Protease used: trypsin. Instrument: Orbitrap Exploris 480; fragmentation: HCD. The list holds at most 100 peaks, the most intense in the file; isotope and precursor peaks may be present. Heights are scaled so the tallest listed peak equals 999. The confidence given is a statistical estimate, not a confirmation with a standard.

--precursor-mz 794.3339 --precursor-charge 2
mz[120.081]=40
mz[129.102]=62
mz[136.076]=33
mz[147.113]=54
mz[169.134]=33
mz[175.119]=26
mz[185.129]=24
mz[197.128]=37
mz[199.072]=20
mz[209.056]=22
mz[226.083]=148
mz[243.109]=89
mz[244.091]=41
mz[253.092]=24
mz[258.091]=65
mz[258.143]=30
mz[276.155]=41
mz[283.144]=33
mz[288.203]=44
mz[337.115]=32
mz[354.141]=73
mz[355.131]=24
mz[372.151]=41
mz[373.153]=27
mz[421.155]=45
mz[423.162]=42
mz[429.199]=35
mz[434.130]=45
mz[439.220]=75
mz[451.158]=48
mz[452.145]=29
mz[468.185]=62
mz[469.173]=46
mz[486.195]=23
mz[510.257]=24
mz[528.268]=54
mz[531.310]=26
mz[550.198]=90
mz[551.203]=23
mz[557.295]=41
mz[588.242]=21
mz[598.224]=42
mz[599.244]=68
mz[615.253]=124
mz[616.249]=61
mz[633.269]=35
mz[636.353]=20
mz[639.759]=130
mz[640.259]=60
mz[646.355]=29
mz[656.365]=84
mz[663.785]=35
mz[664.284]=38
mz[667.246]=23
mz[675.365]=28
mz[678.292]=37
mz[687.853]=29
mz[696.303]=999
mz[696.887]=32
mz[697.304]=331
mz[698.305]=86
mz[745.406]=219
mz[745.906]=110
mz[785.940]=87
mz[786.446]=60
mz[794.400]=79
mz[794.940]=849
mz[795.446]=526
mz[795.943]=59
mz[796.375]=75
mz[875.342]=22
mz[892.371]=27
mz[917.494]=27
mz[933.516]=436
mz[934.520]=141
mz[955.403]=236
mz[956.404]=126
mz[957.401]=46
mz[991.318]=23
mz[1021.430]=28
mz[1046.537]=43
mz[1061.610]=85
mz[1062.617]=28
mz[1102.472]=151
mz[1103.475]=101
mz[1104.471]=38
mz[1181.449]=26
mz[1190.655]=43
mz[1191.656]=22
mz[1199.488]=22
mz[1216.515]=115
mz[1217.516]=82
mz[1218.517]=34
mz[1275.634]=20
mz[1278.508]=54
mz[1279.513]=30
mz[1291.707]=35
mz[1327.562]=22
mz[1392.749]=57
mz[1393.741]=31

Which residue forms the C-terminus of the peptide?
The residue is lysine (K).

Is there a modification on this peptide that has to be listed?
Reportable modification: yes; carbamidomethylation on C6 and carbamidomethylation on C9.

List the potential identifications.
ENQNFC[Carbamidomethyl]VPC[Carbamidomethyl]YEK (0.99)

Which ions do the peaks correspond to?
120.081 -> imm F, 129.102 -> y(1)-H2O, 136.076 -> imm Y, 147.113 -> y(1), 169.134 -> int. VP-CO, 197.128 -> int. VP, 226.083 -> b(2)-H2O, 243.109 -> int. NQ, 244.091 -> b(2), 258.091 -> int. PC[Carbamidomethyl], 258.143 -> y(2)-H2O, 276.155 -> y(2), 354.141 -> b(3)-H2O, 372.151 -> b(3), 421.155 -> int. PC[Carbamidomethyl]Y, 439.220 -> y(3), 468.185 -> b(4)-H2O, 469.173 -> b(4)-NH3, 486.195 -> b(4), 550.198 -> int. PC[Carbamidomethyl]YE, 551.203 -> int. PC[Carbamidomethyl]YE isotope, 599.244 -> y(4), 615.253 -> b(5)-H2O, 633.269 -> b(5), 663.785 -> y(10)-H2O++, 664.284 -> y(10)-NH3++, 678.292 -> y(5)-H2O, 696.303 -> y(5), 697.304 -> y(5) isotope, 698.305 -> y(5) 2nd isotope, 875.342 -> b(7)-NH3, 892.371 -> b(7), 955.403 -> y(7), 956.404 -> y(7) isotope, 957.401 -> y(7) 2nd isotope, 1102.472 -> y(8), 1103.475 -> y(8) isotope, 1104.471 -> y(8) 2nd isotope, 1199.488 -> y(9)-NH3, 1216.515 -> y(9), 1217.516 -> y(9) isotope, 1218.517 -> y(9) 2nd isotope, 1327.562 -> y(10)-NH3

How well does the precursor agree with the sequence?
Referenced to the computed m/z of 794.3320, the error is +2.4 ppm.

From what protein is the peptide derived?
Four and a half LIM domains protein 2 (Fhl2, O70433), residues 145 to 156.

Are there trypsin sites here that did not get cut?
No missed cleavages.